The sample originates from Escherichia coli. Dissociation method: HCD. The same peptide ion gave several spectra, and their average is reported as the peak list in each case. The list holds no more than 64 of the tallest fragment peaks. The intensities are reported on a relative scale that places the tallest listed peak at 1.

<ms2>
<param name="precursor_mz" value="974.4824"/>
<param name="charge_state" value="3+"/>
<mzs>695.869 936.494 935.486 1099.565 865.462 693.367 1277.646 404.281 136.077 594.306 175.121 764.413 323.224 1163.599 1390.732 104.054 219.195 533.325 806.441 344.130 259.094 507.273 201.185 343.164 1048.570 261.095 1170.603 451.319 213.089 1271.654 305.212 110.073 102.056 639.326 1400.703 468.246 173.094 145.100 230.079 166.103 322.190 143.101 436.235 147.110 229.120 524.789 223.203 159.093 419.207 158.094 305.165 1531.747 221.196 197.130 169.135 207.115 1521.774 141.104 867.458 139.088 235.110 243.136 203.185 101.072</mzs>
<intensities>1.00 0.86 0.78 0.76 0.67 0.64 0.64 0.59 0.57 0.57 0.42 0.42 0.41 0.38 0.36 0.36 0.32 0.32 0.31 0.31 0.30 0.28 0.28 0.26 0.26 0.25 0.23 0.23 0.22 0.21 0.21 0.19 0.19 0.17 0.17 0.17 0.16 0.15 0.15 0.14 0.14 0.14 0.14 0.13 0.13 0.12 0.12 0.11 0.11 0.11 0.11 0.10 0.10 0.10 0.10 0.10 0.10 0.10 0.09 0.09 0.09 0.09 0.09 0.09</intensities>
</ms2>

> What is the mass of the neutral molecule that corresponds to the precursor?
First m/z − 1.00728, then × 3: 2920.425 Da.

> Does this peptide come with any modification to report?
Yes, an iTRAQ 8-plex tag on the N-terminus and carbamidomethylation on C3.

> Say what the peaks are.
- y1 +R, 175.121
- y2 +F, 322.190
- y3 +N, 436.235
- y4 +A, 507.273
- y5 +S, 594.306
- y7 +AV, 764.413
- y8 +T, 865.462
- y9 +A, 936.494
- y10 +Y, 1099.565
- y11 +A, 1170.603
- y12 +T, 1271.654
- y13 +E, 1400.703
- y14 +M, 1531.747
- b1 +[iTRAQ8plex]-V, 404.281
- b2 +E, 533.325
- b3 +C[Carbamidomethyl], 693.367
- b4 +L, 806.441
- b5 +E, 935.486
- b6 +L, 1048.570
- b7 +D, 1163.599
- b8 +N, 1277.646
- b9 +L, 1390.732
- b10 +M, 1521.774
- y1-NH3, 158.094
- y2-NH3, 305.165
- y3-NH3, 419.207
- TA-CO internal, 145.100
- TA internal, 173.094
- AY-CO internal, 207.115
- LD internal, 229.120
- DN internal, 230.079
- AY internal, 235.110
- LE internal, 243.136
- ME internal, 261.095
- LDN internal, 343.164
- immonium E, 102.056
- immonium M, 104.054
- immonium Y, 136.077
- cleaved tag, 305.212

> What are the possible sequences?
[iTRAQ8plex]-VEC[Carbamidomethyl]LELDNLMETAYATAVSANFR
Confidence: 0.99

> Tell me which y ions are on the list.
y1, y2, y3, y4, y5, y7, y8, y9, y10, y11, y12, y13 and y14.

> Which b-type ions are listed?
b1, b2, b3, b4, b5, b6, b7, b8, b9 and b10.

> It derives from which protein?
Succinate dehydrogenase flavoprotein subunit (sdhA, P0AC41), residues 511 to 533.